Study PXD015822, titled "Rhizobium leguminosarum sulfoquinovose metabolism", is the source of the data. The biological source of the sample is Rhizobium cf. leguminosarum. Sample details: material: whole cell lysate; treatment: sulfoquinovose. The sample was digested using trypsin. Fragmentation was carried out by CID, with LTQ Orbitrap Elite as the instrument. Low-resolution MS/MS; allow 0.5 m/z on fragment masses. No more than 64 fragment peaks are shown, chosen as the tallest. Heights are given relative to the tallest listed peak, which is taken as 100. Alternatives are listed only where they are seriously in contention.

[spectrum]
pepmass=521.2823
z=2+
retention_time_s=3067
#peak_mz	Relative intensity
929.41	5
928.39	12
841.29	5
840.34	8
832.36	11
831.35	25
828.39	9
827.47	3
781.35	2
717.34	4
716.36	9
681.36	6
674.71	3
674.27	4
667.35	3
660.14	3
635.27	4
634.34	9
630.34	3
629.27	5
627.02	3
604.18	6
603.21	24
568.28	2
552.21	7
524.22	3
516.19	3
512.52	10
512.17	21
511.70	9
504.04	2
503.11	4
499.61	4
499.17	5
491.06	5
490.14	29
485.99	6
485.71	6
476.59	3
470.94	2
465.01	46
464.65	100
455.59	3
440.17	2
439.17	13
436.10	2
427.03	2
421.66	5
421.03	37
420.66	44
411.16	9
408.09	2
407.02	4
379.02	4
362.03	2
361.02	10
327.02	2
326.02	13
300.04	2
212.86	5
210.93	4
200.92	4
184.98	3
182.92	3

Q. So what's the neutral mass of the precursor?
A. In daltons, 1040.550, from (m/z − 1.00728) × 2.

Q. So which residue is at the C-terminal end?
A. R (arginine).

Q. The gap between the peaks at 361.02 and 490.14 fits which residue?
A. They sit 129.12 apart, and that matches glutamate (E) (residue mass 129.04).

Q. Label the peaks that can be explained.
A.
326.02,b3
361.02,y3
362.03,y3 13C
411.16,a4
439.17,b4
440.17,b4 13C
464.65,y8²⁺
490.14,y4
491.06,y4 13C
512.17,p-H2O²⁺
524.22,a5
552.21,b5
603.21,y5
604.18,y5 13C
681.36,b6
716.36,y6
717.34,y6 13C
831.35,y7
832.36,y7 13C
928.39,y8
929.41,y8 13C

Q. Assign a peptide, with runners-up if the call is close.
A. LPDLIEGER
Confidence: very high

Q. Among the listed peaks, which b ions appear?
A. b3, b4, b5 and b6.

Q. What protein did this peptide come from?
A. Uncharacterized protein (A4A59_006805, A0ACD5F8D3, Rhizobium leguminosarum), residues 51 to 59; number of other genes with the same peptide: 5.

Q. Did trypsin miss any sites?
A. The peptide contains none.